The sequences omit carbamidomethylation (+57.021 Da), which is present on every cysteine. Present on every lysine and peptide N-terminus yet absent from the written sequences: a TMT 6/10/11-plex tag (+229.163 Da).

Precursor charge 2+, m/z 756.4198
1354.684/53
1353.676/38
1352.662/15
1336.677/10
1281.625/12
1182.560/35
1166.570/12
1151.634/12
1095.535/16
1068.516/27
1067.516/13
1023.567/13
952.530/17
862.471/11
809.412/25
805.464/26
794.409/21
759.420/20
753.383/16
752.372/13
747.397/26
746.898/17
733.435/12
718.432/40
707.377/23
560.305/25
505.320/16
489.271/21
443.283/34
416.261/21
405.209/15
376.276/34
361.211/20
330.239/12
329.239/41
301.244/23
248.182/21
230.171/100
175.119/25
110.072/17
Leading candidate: MQAFSPASSK
Estimated confidence: 99%
Other contenders: nothing close
Modifications: only the fixed ones
Molecular formula: C61[13C]8H112N14[15N]2O19S
Precursor mass error: +2.1 ppm
Matched intensity: 37%
Backbone bonds with an ion: 6 of 9
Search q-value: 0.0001
Order not fixed by the main ion series: P6-S9
Peak labels: 230.17 [whole tag]; 361.21 [b1]; 376.28 [y1]; 489.27 [b2]; 560.31 [b3]; 707.38 [b4]; 718.43 [y5]; 794.41 [b5]; 805.46 [y6]; 952.53 [y7]; 1023.57 [y8]; 1151.63 [y9]

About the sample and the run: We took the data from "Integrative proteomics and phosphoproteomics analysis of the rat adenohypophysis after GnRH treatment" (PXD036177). organism=Rattus norvegicus. Proteolysis: trypsin. The instrument was Q Exactive HF, and the fragmentation method was HCD.